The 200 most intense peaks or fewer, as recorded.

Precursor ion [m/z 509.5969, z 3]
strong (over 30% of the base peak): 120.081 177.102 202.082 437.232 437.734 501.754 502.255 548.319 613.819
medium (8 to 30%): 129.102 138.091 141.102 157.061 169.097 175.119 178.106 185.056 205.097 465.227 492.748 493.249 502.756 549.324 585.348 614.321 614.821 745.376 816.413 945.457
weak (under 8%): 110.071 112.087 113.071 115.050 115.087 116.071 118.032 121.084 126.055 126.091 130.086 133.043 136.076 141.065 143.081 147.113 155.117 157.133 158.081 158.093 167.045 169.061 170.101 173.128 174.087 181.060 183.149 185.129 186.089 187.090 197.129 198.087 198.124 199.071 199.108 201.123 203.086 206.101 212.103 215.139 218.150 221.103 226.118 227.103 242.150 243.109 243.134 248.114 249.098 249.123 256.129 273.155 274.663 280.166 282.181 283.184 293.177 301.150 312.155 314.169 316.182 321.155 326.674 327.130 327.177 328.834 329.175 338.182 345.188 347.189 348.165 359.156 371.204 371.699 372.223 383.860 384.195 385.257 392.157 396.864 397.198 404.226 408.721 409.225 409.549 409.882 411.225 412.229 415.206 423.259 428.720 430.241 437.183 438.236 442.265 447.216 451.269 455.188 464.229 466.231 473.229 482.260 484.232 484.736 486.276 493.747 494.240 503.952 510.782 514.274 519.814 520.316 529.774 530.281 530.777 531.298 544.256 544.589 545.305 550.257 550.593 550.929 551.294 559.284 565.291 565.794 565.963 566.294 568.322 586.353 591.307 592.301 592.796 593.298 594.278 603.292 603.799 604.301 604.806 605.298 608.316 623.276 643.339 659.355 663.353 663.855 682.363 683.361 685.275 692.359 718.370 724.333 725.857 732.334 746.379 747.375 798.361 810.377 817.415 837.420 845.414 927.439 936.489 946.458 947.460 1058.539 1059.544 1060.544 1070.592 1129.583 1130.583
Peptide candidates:
  SNVPALEAC[+57.0215]PQK[+57.0215]R (70%)
Labelled peaks: {"112.09": "immonium R-17", "133.04": "immonium C(cam)", "158.09": "y1-17", "174.09": "a2", "175.12": "y1", "185.06": "b2-17", "202.08": "b2", "203.09": "b2 13C", "273.16": "a3", "282.18": "PAL internal", "283.18": "PAL internal 13C", "293.18": "y4^2", "301.15": "b3", "314.17": "ALE internal", "409.55": "y10^3", "409.88": "y10^3 13C", "411.23": "PALE internal", "412.23": "PALE internal 13C", "464.23": "y7-18^2", "473.23": "y7^2", "482.26": "PALEA internal", "529.77": "y8^2", "530.28": "y8^2 13C", "565.29": "y9^2", "565.79": "y9^2 13C", "568.32": "y4-17", "585.35": "y4", "586.35": "y4 13C", "613.82": "y10^2", "614.32": "y10^2 13C", "614.82": "y10^2 13C2", "663.35": "y11^2", "663.86": "y11^2 13C", "745.38": "y5", "746.38": "y5 13C", "747.38": "y5 13C2", "816.41": "y6", "817.42": "y6 13C", "927.44": "y7-18", "945.46": "y7", "946.46": "y7 13C", "947.46": "y7 13C2", "1058.54": "y8", "1059.54": "y8 13C", "1060.54": "y8 13C2", "1129.58": "y9", "1130.58": "y9 13C"}

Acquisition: Recorded for this sample: method: data-dependent acquisition. The digest was prepared with trypsin. Fragmented by HCD.